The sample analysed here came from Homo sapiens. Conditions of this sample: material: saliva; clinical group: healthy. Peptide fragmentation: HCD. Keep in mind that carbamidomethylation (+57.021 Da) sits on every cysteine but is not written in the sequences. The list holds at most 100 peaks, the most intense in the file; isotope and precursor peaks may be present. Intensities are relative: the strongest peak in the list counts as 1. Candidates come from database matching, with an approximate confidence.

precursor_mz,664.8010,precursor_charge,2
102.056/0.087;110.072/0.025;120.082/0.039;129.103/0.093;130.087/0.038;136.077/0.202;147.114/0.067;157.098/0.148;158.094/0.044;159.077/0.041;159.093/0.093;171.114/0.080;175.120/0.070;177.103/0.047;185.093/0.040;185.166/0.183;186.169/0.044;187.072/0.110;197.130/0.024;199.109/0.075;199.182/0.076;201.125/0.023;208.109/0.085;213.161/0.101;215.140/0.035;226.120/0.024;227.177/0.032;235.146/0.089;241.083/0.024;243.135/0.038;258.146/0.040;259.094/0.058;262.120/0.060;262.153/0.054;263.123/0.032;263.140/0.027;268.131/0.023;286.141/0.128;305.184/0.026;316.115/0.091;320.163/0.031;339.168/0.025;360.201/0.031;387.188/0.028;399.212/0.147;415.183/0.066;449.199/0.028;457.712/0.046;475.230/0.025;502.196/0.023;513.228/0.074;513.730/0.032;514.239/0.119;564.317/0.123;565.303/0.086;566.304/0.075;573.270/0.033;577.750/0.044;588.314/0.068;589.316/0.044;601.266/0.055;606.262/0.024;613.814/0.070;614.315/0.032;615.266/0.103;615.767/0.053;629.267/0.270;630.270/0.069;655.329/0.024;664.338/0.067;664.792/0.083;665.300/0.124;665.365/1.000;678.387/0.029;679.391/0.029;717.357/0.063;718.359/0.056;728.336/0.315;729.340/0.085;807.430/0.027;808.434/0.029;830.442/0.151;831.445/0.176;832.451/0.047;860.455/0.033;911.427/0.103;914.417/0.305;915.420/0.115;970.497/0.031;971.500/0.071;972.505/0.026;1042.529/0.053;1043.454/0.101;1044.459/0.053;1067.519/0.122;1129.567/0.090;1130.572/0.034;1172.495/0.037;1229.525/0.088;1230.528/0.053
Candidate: VGEEWVDDHSR
Match confidence: high
Calculated mass: 1327.5793 Da
Error: +6.1 ppm
Bond coverage: 10 of 10
Protein match: Cornulin (CRNN, Q9UBG3)
Taxon: Homo sapiens
Precursor neutral mass: 1327.587 Da
Residues whose order the peaks leave open: none
Explained peaks: 102.056 (E immonium), 110.072 (H immonium), 129.103 (a2), 157.098 (b2), 158.094 (y1-NH3), 159.077 (int(GE-CO)), 159.093 (W immonium), 175.120 (y1), 187.072 (int(GE)), 241.083 (int(EE-H2O)), 258.146 (a3), 259.094 (int(EE)), 262.153 (y2), 268.131 (b3-H2O), 286.141 (b3), 316.115 (int(GEE)), 387.188 (a4), 399.212 (y3), 415.183 (b4), 449.199 (y7-NH3²⁺), 457.712 (y7²⁺), 502.196 (int(GEEW)), 513.228 (y8-H2O²⁺), 513.730 (y8-H2O²⁺ M+1), 514.239 (y4), 573.270 (a5), 577.750 (b10²⁺), 601.266 (b5), 606.262 (y10-H2O²⁺), 615.266 (y10²⁺), 615.767 (y10²⁺ M+1), 629.267 (y5), 630.270 (y5 M+1), 728.336 (y6), 729.340 (y6 M+1), 914.417 (y7), 915.420 (y7 M+1), 1043.454 (y8), 1044.459 (y8 M+1), 1172.495 (y9), 1229.525 (y10), 1230.528 (y10 M+1)